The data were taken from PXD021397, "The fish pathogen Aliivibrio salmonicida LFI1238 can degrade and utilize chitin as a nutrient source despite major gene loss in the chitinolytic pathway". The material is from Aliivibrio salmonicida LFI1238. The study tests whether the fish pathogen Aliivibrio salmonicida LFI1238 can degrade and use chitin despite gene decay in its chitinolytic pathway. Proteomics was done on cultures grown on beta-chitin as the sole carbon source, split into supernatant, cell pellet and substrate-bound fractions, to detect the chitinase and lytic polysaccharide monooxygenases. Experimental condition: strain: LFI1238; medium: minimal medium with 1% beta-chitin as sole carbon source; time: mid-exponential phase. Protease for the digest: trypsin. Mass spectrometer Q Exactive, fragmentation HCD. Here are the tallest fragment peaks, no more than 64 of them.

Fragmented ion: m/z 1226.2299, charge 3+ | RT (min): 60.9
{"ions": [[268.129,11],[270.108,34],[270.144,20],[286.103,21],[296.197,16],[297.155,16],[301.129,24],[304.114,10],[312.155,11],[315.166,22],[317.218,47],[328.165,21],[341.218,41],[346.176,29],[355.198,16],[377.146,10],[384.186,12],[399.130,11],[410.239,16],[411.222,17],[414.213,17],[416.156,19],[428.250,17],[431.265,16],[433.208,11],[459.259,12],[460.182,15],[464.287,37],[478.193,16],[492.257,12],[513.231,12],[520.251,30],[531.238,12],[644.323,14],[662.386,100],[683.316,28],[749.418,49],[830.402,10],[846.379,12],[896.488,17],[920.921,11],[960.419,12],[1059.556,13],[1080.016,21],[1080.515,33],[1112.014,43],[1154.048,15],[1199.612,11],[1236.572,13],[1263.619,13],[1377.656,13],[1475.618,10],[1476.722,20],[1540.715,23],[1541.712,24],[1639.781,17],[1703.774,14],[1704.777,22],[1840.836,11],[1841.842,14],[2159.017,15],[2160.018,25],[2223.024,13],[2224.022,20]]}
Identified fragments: 317.218 -> y3; 464.287 -> y4; 662.386 -> y6; 749.418 -> y7; 896.488 -> y8; 1059.556 -> y9; 1377.656 -> y12; 1540.715 -> y13; 1703.774 -> y14; 1840.836 -> y15; 920.921 -> y15(2+); 2223.024 -> y19; 1112.014 -> y19(2+); 341.218 -> b3; 428.250 -> b4; 644.323 -> b6; 830.402 -> b7; 1199.612 -> y11-CH4SO; 1476.722 -> y13-CH4SO; 1639.781 -> y14-CH4SO; 2159.017 -> y19-CH4SO; 1080.016 -> y19-CH4SO(2+); 410.239 -> b4-H2O; 411.222 -> b4-NH3; 270.108 -> int PGD; 286.103 -> int SSE-H2O; 297.155 -> int NIS-H2O; 301.129 -> int WN; 304.114 -> int SSE; 315.166 -> int NIS; 328.165 -> int TFP-H2O; 346.176 -> int TFP; 377.146 -> int NDF; 414.213 -> int IHY; 416.156 -> int WND; 433.208 -> int FSPT; 459.259 -> int PTFI; 478.193 -> int NDFT; 520.251 -> int PGDIH; 683.316 -> int PGDIHY; 1080.515 -> y19-CH4SO(2+) M+1; 1541.712 -> y13 M+1; 1704.777 -> y14 M+1; 1841.842 -> y15 M+1; 2160.018 -> y19-CH4SO M+1; 2224.022 -> y19 M+1
Peptide candidates:
* LNISSEWNDFTFPGDIHYYNGM(ox)YFSPTFIGK: very strong, 99%
Modifications: oxidation on M22 | Molecular formula: C173H234N38O50S | Cleavages seen: 15 of 30 | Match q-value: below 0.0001 | From protein: Exported protein, putative phage protein (VSAL_I1922, B6EGM7) | Location: 480-510 | Species: Aliivibrio salmonicida | Measured neutral mass: 3675.668 Da | Order taken from the database: L1-I3, S5-E6, N8-F12, P13-I16, N20-M22, P26-T27, I29-K31